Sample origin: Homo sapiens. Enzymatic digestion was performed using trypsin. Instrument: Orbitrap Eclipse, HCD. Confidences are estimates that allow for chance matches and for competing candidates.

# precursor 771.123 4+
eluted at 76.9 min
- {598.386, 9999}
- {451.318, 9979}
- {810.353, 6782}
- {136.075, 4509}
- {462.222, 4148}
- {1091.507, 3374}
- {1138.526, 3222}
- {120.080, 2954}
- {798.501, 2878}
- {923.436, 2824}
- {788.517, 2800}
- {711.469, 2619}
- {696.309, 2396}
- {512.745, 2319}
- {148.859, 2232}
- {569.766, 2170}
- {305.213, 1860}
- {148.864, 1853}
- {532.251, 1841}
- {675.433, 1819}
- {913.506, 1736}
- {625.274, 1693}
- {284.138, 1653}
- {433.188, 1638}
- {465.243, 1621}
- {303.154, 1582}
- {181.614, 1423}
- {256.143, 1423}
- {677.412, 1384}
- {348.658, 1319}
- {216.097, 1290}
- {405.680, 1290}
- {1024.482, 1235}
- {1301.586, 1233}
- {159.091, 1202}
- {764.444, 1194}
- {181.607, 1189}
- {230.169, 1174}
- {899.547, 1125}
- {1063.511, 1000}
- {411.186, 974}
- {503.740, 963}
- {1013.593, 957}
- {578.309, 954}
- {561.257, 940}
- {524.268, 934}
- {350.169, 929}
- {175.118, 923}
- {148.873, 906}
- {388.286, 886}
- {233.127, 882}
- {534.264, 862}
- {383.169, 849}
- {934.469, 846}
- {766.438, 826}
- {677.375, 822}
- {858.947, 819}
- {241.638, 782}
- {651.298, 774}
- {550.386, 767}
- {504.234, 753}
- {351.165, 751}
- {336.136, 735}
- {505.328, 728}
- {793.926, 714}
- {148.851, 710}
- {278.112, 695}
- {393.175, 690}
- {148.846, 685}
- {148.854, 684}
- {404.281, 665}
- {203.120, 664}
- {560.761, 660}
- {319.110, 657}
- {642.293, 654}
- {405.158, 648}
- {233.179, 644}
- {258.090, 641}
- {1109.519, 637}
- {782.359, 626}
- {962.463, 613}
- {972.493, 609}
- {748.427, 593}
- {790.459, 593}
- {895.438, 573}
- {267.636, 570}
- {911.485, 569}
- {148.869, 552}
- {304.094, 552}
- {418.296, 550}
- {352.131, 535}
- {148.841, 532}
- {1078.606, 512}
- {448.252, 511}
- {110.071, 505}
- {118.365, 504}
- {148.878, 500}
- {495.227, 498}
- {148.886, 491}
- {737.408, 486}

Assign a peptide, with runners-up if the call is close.
  [TMTpro]-C[Carbamidomethyl]C[Carbamidomethyl]ANLTGGYMVMGDSFNTSLFK[TMTpro], very high, 99%

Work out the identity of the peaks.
[(120.080, "Imm-F"), (136.075, "Imm-Y"), (216.097, "internal NT"), (278.112, "internal GGY"), (304.094, "internal MGD"), (305.213, "intact tag"), (352.131, "internal GYM"), (451.318, "y1"), (465.243, "b1"), (598.386, "y2"), (625.274, "b2"), (696.309, "b3"), (711.469, "y3"), (782.359, "a4"), (798.501, "y4"), (810.353, "b4"), (895.438, "a5"), (899.547, "y5"), (923.436, "b5"), (1013.593, "y6"), (1024.482, "b6"), (1138.526, "b8"), (1301.586, "b9")]

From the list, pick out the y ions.
y1, y2, y3, y4, y5 and y6.

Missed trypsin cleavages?
Count: 0.